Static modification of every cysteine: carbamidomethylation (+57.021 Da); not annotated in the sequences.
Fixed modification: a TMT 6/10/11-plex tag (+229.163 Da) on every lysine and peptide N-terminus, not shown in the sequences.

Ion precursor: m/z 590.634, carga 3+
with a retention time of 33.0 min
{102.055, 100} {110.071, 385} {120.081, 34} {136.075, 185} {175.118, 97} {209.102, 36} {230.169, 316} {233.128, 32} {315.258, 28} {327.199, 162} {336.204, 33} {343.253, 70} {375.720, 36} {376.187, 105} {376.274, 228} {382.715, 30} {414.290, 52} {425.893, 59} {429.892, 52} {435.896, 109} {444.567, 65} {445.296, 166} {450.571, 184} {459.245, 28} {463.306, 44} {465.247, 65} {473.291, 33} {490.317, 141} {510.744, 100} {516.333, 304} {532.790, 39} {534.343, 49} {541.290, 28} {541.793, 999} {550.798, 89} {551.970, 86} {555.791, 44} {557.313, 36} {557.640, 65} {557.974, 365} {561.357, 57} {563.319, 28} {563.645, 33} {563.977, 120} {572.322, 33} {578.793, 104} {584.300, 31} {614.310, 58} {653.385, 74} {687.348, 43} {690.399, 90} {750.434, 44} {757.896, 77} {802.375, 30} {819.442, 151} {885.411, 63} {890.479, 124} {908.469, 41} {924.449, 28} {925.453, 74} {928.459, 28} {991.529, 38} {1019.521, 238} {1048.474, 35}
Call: IAFEEAEHAS(+79.97)K
Certainty: firm
Modified residues: phosphorylation on S10 | Molecular formula: C70[13C]8H123N16[15N]2O26P | Share of listed intensity explained: 49% | Bonds covered: 9 of 10 | Order not fixed by the main ion series: A9-S10
Labelled peaks: imm E at 102.055, imm H at 110.071, imm F at 120.081, internal-HA at 209.102, whole tag at 230.169, a1 at 315.258, y4-H3PO4++ at 327.199, b1 at 343.253, y4++ at 376.187, y1 at 376.274, b2 at 414.290, y2-H3PO4 at 445.296, y3-H3PO4 at 516.333, precursor-H3PO4+++ at 557.974, b3 at 561.357, b8++ at 578.793, y3 at 614.310, y4-H3PO4 at 653.385, b4 at 690.399, b5 at 819.442, b6 at 890.479, a7 at 991.529, b7 at 1019.521

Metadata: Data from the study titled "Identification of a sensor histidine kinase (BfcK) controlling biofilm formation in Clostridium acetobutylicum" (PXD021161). The sample under study is from Clostridium acetobutylicum. Conditions of this sample: medium: P2 fermentation medium. Digestion protease: trypsin. Tandem mass spectra were obtained on Q Exactive by means of HCD fragmentation.